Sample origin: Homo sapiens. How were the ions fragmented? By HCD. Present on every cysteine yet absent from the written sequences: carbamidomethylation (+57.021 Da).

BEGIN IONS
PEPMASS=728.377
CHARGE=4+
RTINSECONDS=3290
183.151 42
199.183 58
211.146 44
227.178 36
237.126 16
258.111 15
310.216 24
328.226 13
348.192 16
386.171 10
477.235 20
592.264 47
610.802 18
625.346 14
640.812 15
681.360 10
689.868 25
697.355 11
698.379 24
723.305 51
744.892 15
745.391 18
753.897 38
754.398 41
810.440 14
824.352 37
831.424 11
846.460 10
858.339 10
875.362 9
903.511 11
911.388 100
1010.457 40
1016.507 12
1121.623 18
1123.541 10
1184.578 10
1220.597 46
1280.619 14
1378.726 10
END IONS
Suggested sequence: MIKSSVKKFAQ(+0.98)EQIAPLVSTMDENSK, 0.70; or MIKSSVKKFAQEQ(+0.98)IAPLVSTMDENSK, 0.20
From protein: Short/branched chain specific acyl-CoA dehydrogenase, mitochondrial (ACADSB, P45954); Position in protein: 63-88; Organism: Homo sapiens
Peak labels (top candidate):
348.192  y3
477.235  y4
592.264  y5
723.305  y6
824.352  y7
911.388  y8
1010.457  y9
1123.541  y10
1220.597  y11
610.802  y11++
681.360  b12-NH3++
745.391  b13-NH3++
183.151  internal-PL-CO
211.146  internal-PL
258.111  internal-EQ
310.216  internal-PLV